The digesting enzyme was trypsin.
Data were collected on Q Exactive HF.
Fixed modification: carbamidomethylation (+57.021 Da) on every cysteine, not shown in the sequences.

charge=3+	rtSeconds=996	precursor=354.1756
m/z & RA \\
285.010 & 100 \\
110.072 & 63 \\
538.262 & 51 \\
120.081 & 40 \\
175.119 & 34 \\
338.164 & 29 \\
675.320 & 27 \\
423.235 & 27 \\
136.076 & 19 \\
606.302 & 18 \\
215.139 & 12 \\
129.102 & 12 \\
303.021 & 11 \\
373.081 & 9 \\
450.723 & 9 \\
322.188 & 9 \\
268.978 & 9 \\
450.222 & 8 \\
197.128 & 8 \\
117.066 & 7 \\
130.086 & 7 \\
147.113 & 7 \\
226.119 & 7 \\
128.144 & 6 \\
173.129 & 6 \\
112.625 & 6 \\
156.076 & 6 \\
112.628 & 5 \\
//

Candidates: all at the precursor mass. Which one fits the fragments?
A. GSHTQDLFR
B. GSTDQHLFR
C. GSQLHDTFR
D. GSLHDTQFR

C

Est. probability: 99%
What each peak is: 110.072: imm(H) | 117.066: a2 | 120.081: imm(F) | 175.119: y1 | 322.188: y2 | 338.164: y5²⁺ | 423.235: y3 | 450.222: y7-NH3²⁺ | 450.723: y7-NH3²⁺ iso1 | 538.262: y4 | 675.320: y5